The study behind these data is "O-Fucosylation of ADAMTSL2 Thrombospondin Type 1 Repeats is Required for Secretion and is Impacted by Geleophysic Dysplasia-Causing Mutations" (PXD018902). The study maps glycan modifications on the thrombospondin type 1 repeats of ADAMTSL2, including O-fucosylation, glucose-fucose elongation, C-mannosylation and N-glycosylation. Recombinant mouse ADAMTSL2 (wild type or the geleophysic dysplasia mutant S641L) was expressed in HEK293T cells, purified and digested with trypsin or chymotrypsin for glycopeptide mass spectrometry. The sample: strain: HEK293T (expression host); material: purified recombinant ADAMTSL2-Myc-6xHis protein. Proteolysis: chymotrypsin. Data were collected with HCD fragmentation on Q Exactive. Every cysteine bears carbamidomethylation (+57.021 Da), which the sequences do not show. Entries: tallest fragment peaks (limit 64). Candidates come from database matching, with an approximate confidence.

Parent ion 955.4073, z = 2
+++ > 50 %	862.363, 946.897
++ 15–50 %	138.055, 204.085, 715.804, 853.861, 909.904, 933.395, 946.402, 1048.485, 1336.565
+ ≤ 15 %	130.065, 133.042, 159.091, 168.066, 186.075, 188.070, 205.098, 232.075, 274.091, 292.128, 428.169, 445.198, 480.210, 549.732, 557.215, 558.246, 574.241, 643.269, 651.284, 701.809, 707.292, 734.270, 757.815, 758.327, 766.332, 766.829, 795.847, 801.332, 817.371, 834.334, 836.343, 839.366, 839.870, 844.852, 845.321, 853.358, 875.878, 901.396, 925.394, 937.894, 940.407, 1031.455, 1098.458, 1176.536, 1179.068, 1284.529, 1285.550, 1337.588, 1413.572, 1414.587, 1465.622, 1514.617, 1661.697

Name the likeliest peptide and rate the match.
CAGRECQPRWETSSW 99%

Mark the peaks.
a1 at 133.042; W immonium at 159.091; y1 at 205.098; b2 at 232.075; y2 at 292.128; b4-NH3 at 428.169; b4 at 445.198; y4 at 480.210; b9-NH3++ at 549.732; b5-NH3 at 557.215; b9++ at 558.246; b5 at 574.241; b10++ at 651.284; b11-NH3++ at 707.292; b11++ at 715.804; b6 at 734.270; b12-NH3++ at 757.815; b12++ at 766.332; b12++ isotope at 766.829; b13-NH3++ at 801.332; y13++ at 839.870; b14-NH3++ at 844.852; b14++ at 853.358; b14++ isotope at 853.861; prec-H2O++ at 946.402; prec-NH3++ at 946.897; y8-NH3 at 1031.455; y8 at 1048.485; b9-NH3 at 1098.458; y9 at 1176.536; b10-NH3 at 1284.529; y10 at 1336.565; b11-NH3 at 1413.572; b11-NH3 isotope at 1414.587; y11 at 1465.622; b12-NH3 at 1514.617; y13-NH3 at 1661.697

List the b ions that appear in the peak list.
b2, b4, b5, b6, b9, b10, b11, b12 and b14.